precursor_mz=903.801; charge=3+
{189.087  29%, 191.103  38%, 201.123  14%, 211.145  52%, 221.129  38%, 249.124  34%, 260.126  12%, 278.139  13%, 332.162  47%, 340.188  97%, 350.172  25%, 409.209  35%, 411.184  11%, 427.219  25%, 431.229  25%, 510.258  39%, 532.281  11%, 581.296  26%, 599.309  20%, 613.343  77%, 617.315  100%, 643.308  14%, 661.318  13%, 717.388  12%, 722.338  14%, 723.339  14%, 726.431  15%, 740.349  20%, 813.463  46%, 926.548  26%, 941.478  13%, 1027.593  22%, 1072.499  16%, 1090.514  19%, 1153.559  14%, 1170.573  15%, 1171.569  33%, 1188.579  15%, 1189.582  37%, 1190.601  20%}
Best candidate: INTGNVYISDASGLNYTLSLPNNIR, high, 90%
Molecular formula: C118H189N33O40; Calculated mass: 2708.3770 Da; Share of listed intensity explained: 16%; Backbone bonds with an ion: 5 of 24; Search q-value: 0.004; Protein match: Sortilin (PF3D7_1451800, Q8IKV8); Species: Plasmodium falciparum; Residues the ladder does not order: I1-Y16, P21-R25
Assigned peaks: 613.343 [y5]; 813.463 [y7]; 926.548 [y8]; 1027.593 [y9]; 726.431 [y6]

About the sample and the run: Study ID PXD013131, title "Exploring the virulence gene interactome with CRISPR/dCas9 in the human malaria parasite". Species: Plasmodium falciparum 3D7. The study identifies proteins associated with var virulence gene regulatory elements in Plasmodium falciparum by targeting a tagged, catalytically inactive Cas9 to var promoters or introns, cross-linking, and immunoprecipitating chromatin for label-free proteomics. A non-targeted dCas9 strain served as background control, with replicate immunoprecipitations per strain. Sample conditions: strain: 3D7. Digestion of the proteins employed trypsin. Acquired on Q Exactive HF-X with HCD.